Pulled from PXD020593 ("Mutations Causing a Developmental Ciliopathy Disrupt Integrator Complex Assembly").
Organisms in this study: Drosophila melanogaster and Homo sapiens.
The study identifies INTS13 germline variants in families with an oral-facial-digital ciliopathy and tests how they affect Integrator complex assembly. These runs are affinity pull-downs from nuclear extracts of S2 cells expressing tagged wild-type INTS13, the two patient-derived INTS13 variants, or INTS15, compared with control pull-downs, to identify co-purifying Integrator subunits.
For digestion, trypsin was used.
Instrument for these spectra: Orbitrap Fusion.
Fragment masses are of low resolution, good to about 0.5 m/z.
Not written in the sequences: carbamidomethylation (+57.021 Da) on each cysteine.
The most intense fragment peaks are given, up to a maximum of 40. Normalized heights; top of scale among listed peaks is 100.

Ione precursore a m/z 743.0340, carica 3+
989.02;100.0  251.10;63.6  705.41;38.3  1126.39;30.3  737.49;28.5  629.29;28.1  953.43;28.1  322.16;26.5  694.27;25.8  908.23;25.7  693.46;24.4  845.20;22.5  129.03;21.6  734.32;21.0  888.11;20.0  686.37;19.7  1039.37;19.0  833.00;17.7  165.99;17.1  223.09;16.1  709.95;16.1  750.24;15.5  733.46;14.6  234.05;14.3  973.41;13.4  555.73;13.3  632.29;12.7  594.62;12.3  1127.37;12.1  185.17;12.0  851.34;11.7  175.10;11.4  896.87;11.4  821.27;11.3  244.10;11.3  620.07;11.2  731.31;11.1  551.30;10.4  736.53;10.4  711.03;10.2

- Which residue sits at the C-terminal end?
  Arginine, R.

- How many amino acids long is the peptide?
  Peptide length = 21 residues.

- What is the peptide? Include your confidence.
  1. LHAIQSNSLHSMSASSSSVQR (prob. 0.99)

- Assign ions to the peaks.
  y1+ at 175.10; a2+ at 223.09; b2+ at 251.10; b3+ at 322.16; b10++ at 551.30; b11++ at 594.62; y12++ or b6-H2O+ at 632.29; y20+++ at 705.41; y7+ at 750.24; y8+ at 821.27; y16++ at 833.00; b8+ at 851.34; y17++ at 896.87; y9+ at 908.23; y18++ at 953.43; y19++ at 989.02; y10+ at 1039.37; y11+ at 1126.39; y11+ isotope at 1127.37